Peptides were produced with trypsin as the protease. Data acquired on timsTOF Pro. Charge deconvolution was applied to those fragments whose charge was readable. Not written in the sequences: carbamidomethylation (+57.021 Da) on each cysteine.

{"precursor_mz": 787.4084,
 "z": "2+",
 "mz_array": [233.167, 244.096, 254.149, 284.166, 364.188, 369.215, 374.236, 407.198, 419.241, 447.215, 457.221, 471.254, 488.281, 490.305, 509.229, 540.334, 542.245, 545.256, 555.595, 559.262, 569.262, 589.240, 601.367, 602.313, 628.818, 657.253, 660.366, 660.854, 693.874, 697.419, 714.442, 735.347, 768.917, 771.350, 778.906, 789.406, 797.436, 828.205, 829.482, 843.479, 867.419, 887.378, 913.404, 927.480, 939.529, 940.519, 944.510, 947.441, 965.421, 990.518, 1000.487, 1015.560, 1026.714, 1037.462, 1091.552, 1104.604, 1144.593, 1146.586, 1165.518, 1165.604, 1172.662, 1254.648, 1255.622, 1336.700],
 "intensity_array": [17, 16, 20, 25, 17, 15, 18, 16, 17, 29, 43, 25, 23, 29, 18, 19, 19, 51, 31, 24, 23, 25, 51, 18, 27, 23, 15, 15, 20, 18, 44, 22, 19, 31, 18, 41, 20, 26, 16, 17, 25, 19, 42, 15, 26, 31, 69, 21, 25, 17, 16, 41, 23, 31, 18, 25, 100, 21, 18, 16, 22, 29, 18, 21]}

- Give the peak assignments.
  374.236: y3 | 488.281: y4 | 601.367: y5 | 714.442: y6 | 829.482: y7 | 944.510: y8 | 1015.560: y9 | 1144.593: y10 | 559.262: b5 | 471.254: y4-NH3 | 697.419: y6-NH3 | 927.480: y8-NH3 | 1254.648: y11-H2O | 1255.622: y11-NH3 | 284.166: b3-H2O | 542.245: b5-NH3 | 778.906: precursor-NH3^2+

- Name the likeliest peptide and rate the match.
  1. STLQEAN[Deamidated]DILNNLK - confident, 99%

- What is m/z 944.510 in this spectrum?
  m/z 944.510 corresponds to y8, i.e. the last 8 residues (NDILNNLK), charge 1+.

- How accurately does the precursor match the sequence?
  theoretical_mz=787.4070; error=+1.7 ppm.

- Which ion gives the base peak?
  Peak at m/z 1144.593, assigned y10: the last 10 residues (EANDILNNLK), charge 1+.